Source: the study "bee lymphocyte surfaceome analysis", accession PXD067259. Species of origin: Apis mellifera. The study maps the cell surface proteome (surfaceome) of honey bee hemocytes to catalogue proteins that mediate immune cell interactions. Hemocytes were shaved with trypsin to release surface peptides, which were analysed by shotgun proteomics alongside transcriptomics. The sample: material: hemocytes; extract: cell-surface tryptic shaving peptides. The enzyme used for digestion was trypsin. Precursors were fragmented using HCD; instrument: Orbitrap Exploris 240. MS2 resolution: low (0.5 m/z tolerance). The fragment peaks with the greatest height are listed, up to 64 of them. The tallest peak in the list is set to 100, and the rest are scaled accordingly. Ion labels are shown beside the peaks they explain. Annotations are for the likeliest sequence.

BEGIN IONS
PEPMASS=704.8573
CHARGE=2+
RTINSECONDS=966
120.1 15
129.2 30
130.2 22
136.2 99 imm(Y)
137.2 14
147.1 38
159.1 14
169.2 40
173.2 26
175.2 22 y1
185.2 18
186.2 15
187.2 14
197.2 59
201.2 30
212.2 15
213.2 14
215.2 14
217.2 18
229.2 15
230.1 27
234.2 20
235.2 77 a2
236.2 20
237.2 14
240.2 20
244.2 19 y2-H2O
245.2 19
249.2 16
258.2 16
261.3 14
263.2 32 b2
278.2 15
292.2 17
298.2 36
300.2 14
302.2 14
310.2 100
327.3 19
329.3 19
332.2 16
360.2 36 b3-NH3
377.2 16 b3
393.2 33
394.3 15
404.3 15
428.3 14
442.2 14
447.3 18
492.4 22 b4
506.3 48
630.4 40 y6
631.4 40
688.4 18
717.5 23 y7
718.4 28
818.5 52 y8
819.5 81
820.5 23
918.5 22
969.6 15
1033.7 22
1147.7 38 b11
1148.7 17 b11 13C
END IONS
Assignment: VYNDVTSPGLTSR
Conf.: 0.99
PTMs: none
Calculated monoisotopic mass: 1407.6994 Da
Precursor error: +0.5 ppm
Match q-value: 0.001
Neutral mass: 1407.700 Da
Residues the ladder does not order: V1-Y2, P8-T11